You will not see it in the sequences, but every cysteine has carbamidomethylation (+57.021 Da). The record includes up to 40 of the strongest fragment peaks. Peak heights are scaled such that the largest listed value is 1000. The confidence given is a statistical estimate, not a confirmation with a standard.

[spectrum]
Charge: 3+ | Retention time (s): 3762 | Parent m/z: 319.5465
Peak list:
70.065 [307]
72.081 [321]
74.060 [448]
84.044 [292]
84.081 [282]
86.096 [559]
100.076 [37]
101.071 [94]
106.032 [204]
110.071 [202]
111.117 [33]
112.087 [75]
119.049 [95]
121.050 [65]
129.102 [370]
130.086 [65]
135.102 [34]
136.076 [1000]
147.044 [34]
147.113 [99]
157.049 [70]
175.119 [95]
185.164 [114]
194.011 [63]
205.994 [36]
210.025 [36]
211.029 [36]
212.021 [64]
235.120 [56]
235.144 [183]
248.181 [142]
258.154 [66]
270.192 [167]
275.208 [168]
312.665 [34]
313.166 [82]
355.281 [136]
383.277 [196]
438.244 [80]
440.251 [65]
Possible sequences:
1. RLITPTKK, probability 85%
Modifications: none
Precursor error: -0.2 ppm
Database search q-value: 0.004
Stretches of unproven order: R1-L2, T4-T6
Interpreted peaks: 70.065 = immonium P, 74.060 = y1^2, 84.081 = immonium K-NH3, 86.096 = immonium L/I, 112.087 = immonium R-NH3, 129.102 = y1-H2O, 130.086 = y1-NH3, 147.113 = y1, 270.192 = b2, 275.208 = y2, 355.281 = a3, 383.277 = b3

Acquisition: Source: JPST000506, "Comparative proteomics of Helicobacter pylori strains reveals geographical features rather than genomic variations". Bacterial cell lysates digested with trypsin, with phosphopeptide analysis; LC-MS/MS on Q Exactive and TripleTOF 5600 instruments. Sample details: organism: Helicobacter pylori. Proteins were cut into peptides with trypsin.